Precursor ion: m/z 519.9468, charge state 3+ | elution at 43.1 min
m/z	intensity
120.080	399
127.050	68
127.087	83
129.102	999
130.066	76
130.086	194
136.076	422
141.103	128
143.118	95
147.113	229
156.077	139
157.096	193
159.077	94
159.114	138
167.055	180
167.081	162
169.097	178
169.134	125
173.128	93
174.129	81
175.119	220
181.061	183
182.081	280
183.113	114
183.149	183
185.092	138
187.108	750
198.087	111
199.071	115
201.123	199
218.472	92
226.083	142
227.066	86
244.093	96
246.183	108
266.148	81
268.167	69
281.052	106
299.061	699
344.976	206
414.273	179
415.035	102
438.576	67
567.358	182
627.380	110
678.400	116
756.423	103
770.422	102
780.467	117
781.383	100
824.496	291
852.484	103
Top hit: QDPSVFKEVNPAVK (99%)
Mods: none
Theoretical neutral mass: 1556.8199 Da
Bonds covered: 7 of 13
Precursor neutral mass: 1556.819 Da
Specificity: one end was not made by the enzyme
Peak annotations: 147.11 is y1, 246.18 is y2, 159.11 is y3 2+, 414.27 is y4, 627.38 is y6, 756.42 is y7, 244.09 is b2, 129.10 is y1-H2O, 130.09 is y1-NH3, 226.08 is b2-H2O, 227.07 is b2-NH3, 120.08 is F immonium

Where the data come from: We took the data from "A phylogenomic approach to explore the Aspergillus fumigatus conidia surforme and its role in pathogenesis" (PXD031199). Cleaved with trypsin. Mass spectrometer: Q Exactive HF.